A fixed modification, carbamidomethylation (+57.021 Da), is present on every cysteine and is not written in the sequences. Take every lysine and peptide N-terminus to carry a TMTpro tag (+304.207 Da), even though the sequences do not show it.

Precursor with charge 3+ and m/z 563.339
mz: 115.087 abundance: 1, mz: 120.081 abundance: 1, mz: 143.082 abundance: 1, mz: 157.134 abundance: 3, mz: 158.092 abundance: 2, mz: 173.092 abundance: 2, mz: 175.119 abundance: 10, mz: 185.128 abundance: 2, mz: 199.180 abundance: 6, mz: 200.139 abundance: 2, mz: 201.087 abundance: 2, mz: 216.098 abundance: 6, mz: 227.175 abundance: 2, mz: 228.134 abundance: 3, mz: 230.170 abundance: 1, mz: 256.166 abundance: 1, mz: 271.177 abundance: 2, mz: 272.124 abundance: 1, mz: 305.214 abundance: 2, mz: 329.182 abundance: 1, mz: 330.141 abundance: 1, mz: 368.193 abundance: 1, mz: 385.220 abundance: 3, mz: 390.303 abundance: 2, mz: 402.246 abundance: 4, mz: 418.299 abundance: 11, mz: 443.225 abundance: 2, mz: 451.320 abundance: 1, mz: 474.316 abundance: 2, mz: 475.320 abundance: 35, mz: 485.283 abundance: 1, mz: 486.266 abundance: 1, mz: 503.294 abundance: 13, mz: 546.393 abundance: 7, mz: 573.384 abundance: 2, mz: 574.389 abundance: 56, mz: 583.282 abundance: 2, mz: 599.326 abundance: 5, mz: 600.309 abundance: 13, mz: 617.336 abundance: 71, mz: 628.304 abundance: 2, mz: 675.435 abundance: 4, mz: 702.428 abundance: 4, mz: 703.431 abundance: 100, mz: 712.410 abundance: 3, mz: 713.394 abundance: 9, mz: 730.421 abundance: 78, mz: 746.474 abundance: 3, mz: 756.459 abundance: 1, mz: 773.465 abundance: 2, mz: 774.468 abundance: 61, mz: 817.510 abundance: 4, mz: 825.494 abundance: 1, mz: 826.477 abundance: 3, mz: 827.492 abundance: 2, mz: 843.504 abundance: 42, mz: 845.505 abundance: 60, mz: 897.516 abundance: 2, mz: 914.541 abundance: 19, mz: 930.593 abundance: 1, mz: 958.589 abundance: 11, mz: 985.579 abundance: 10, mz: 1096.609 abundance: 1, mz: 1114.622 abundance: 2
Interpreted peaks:
- b4, 703.431
- y6, 730.421
- y5, 617.336
- b5, 774.468
- b6, 845.505
- b3, 574.389
- y7, 843.504
- b2, 475.320
- y8, 914.541
- y4, 503.294
- y5-NH3, 600.309
- b7, 958.589
- b1, 418.299
- y9, 985.579
- y1, 175.119
- y6-NH3, 713.394
- a3, 546.393
- int LI-CO, 199.180
- int NT, 216.098
- y5-H2O, 599.326
- a4, 675.435
- y3, 402.246
- a6, 817.510
- int AL-CO, 157.134
- int IN, 228.134
- y6-H2O, 712.410
- y3-NH3, 385.220
- y7-NH3, 826.477
- a5, 746.474
- y2-NH3, 271.177
- int INTN, 443.225
- b6-H2O, 827.492
- int EA, 201.087
- y10, 1114.622
- y1-NH3, 158.092
- whole tag, 305.214
- y8-NH3, 897.516
- int LI, 227.175
- a1, 390.303
- int EA-CO, 173.092
- int AL, 185.128
- int IN-CO, 200.139
- int NTN, 330.141
- int AAL, 256.166
- int INT, 329.182
- y4-NH3, 486.266
- y7-H2O, 825.494
- y4-H2O, 485.283
- int EAA, 272.124
- a7, 930.593
- y10-H2O, 1096.609
- int AA, 143.082
- int AA-CO, 115.087
- b5-H2O, 756.459
Proposed peptide: LGVEAALINTNLR
Confidence in the match: near certain
Modified residues: only the fixed ones
Formula: C68[13C]7H131N19[15N]2O22
Monoisotopic mass: 1686.9953 Da
Intensity explained: 97%
Cleavages seen: 11 of 12
Protein match: Arachidonate--CoA ligase (Slc27a4, A6JTS4)
Residues: 149-161
Organism: Rattus norvegicus

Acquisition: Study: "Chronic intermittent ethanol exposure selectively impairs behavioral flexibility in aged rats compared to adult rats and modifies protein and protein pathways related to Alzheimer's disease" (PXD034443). The analysed material came from Rattus norvegicus. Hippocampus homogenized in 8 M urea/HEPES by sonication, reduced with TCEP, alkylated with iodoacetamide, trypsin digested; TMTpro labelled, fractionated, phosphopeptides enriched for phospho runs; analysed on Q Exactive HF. Sample conditions: material: hippocampus; time: young adult (8 weeks old at start); tmt mix: ethanol gavage and water gavage rats; fraction: 10. The protein sample was treated with trypsin for digestion. The spectra were recorded on Q Exactive HF.